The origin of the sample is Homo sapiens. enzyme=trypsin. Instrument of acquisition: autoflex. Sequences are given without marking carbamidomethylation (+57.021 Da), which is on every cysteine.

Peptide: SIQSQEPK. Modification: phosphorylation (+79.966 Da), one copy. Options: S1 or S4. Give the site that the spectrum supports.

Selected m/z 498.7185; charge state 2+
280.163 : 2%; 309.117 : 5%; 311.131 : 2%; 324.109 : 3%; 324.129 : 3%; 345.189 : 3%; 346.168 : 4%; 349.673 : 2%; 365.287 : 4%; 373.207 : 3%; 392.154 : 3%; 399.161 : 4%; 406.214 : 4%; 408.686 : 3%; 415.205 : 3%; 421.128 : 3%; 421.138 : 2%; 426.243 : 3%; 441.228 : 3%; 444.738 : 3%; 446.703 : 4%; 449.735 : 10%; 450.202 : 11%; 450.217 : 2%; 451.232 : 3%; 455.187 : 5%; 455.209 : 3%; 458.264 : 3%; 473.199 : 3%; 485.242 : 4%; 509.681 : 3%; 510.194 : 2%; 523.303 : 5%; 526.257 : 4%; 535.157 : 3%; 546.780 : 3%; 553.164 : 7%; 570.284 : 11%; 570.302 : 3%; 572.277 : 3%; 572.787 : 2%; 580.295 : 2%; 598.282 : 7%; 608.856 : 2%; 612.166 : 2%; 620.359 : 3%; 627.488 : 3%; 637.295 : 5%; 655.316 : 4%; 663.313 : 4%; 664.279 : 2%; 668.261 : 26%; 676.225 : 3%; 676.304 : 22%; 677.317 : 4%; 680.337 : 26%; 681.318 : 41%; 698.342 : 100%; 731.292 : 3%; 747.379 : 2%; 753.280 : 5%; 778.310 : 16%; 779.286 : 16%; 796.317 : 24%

The modification lies on S4, hence SIQS(ph)QEPK. Ion(s) y_7^2+ at 455.209, y_5 at 668.261 and y_6 at 796.317: match for S4, no match for S1.

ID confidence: confident
Fragment matches: y_3 373.207, y_5 668.261, y_6 796.317, y_7^2+ 455.209, b_6 753.280, y_5-98 570.284, y_6-98 698.342, y_6-18 778.310, y_6-17 779.286, y_6-98^2+ 349.673, y_7-98^2+ 406.214, b_5-98 526.257, p-98^2+ 449.735, int QS(ph)QE 553.164